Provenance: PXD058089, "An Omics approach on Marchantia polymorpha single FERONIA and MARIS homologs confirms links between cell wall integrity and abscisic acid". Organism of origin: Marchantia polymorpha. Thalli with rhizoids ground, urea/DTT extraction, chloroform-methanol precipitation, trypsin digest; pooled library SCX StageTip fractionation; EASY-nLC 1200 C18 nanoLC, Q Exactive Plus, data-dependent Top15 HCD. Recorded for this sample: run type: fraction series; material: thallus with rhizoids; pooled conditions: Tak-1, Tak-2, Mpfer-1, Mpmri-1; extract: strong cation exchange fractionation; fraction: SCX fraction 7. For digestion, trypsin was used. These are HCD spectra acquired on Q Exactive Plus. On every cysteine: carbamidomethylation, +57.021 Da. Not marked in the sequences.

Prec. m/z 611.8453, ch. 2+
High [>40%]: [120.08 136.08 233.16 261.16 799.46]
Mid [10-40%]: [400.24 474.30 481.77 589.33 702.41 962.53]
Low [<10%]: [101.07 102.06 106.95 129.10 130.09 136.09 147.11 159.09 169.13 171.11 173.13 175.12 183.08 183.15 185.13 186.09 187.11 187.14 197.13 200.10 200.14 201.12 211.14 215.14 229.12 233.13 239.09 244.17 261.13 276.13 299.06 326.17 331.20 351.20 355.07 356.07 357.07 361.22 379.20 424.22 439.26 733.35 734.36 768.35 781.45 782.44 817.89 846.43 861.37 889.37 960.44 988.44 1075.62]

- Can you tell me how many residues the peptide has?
  The peptide has 10 residues.

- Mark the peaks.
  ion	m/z
F immonium	120.08
Y immonium	136.08
LS-CO internal	173.13
y1	175.12
PL-CO internal	183.15
SV internal	187.11
LS internal	201.12
PL internal	211.14
LD internal	229.12
a2	233.16
b2	261.16
PLD internal	326.17
y3	361.22
y7²⁺	400.24
b3	424.22
PLDL internal	439.26
y4	474.30
y8²⁺	481.77
y5	589.33
y6	702.41
y7-H2O	781.45
y7-NH3	782.44
y7	799.46
y8	962.53

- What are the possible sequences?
  1) FLYPLDLSVR (near certain, 99%)

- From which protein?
  formate--tetrahydrofolate ligase (Mp_7g15390, A0AAF6BZV5), residues 514 to 523.

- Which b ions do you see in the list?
  b2 and b3.

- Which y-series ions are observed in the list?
  y1, y3, y4, y5, y6, y7 and y8.